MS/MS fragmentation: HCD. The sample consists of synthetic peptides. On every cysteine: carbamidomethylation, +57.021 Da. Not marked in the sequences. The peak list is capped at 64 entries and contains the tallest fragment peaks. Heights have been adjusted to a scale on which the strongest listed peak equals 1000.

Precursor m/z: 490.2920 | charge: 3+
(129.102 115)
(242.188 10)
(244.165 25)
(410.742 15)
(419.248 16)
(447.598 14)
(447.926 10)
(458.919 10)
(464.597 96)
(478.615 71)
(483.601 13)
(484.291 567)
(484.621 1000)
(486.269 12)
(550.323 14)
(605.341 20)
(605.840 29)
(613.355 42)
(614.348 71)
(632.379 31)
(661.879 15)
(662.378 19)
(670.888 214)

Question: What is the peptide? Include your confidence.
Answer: KLQKPQNPYKPK, 0.99

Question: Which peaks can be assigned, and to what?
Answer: {"129.102": "y1-H2O", "242.188": "b2", "244.165": "y2", "410.742": "b7-NH3 2+", "419.248": "b7 2+", "447.598": "y11 3+", "484.291": "prec-H2O 3+", "484.621": "prec-NH3 3+", "486.269": "y8 2+", "550.323": "y9 2+", "605.840": "y10-NH3 2+", "613.355": "b10 2+", "614.348": "y10 2+", "632.379": "y5", "661.879": "b11 2+", "662.378": "y11-NH3 2+", "670.888": "y11 2+"}